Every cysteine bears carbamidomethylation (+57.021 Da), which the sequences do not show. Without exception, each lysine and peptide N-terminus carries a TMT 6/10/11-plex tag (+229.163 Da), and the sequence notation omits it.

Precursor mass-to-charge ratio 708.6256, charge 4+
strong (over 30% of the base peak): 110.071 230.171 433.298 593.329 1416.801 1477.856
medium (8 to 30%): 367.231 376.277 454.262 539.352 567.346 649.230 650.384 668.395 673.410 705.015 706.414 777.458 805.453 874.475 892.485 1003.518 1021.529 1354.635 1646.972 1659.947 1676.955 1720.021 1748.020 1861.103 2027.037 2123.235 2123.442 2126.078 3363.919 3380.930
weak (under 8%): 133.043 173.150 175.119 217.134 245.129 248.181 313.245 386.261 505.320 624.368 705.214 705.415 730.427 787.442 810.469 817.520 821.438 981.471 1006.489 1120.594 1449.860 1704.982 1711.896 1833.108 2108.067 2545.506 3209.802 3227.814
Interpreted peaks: Imm-H 110.071; Imm-C(cam) 133.043; PF-CO internal 217.134; intact tag 230.171; PF internal 245.129; b1 367.231; y1 376.277; y2 433.298; b2 454.262; a3 539.352; b3 567.346; y3 593.329; PFECD internal 649.230; b4-H2O 650.384; b4 668.395; SEVK internal 673.410; y4 706.414; b9-H2O++ 730.427; a5 777.458; b5-H2O 787.442; b5 805.453; y5 821.438; b6-H2O 874.475; b6 892.485; y6 981.471; b7-H2O 1003.518; b7 1021.529; b8 1120.594; y9 1354.635; a9 1449.860; b9 1477.856; y10 1711.896; y13 2027.037; b14-H2O 2108.067; b14 2126.078
Match: HSITHSEVKPFECDICGK [0.99]
PTMs: only the fixed ones
Theoretical neutral mass: 2830.4715 Da
Intensity explained: 69%
Cleavages seen: 15 of 17
Protein's organism: Homo sapiens
Measured neutral mass: 2830.473 Da
Order not shown by the fragments: P10-E12

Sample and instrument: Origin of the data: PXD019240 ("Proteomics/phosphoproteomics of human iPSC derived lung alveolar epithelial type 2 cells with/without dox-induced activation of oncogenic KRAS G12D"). The sample under study is from Homo sapiens. Sample details: strain: iPSC line with NKX2-1 GFP and SFTPC tdTomato reporters; material: iPSC-derived alveolar epithelial type 2 cells; genotype: doxycycline-inducible KRAS G12D in AAVS1; extract: whole proteome; tmt mix: doxycycline vs vehicle. Proteins were digested with trypsin. Tandem mass spectra were obtained on Q Exactive HF-X. Fragment peaks have been charge-reduced to 1+ wherever their charge could be determined.